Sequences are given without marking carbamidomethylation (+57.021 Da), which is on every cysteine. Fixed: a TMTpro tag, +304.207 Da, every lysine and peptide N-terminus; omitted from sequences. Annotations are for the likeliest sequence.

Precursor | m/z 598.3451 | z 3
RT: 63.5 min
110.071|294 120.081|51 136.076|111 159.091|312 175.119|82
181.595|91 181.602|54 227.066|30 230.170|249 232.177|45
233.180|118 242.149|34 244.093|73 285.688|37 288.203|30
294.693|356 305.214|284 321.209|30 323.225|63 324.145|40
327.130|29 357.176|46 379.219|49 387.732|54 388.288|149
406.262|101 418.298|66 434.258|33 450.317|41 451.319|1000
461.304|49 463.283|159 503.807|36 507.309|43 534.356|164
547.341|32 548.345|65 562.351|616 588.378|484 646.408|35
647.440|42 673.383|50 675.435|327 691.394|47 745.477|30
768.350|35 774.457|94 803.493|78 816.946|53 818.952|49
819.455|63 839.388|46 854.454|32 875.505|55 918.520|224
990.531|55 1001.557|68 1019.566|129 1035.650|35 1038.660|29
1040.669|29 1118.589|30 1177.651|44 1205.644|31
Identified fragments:
imm. H	110.071
imm. W	159.091
int. IQ	242.149
int. QD	244.093
y2++	294.693
intact tag	305.214
int. WH	324.145
int. IQD	357.176
y3-NH3++	379.219
y3++	387.732
b1	406.262
y1	451.319
b2	463.283
a3	534.356
b3	562.351
y2	588.378
a4	647.440
b4	675.435
y3	774.457
b5	803.493
y4	875.505
b6	918.520
y5	990.531
b7-H2O	1001.557
b7	1019.566
y6	1118.589
a8	1177.651
b8	1205.644
Best candidate: TGVIQDTWHK, very high
Chemical formula: C69[13C]14H131N17[15N]4O22
Error: +0.3 ppm
Explained intensity: 72%
Bond coverage: 9 of 9
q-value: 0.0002
Protein's organism: Mus musculus
Residues whose order the peaks leave open: none

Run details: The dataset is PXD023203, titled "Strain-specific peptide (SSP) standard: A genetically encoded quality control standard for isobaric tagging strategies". Species of origin: Mus musculus. Sample conditions: material: liver; mixed channels: liver from 8 mouse strains (129S1/SvImJ, A/J, C57BL/6J, CAST/EiJ, NOD/ShiLtJ, NZO/HlLtJ, PWK/PhJ, WSB/EiJ). Digested with trypsin. Instrument used: Orbitrap Eclipse. Fragmentation used: HCD.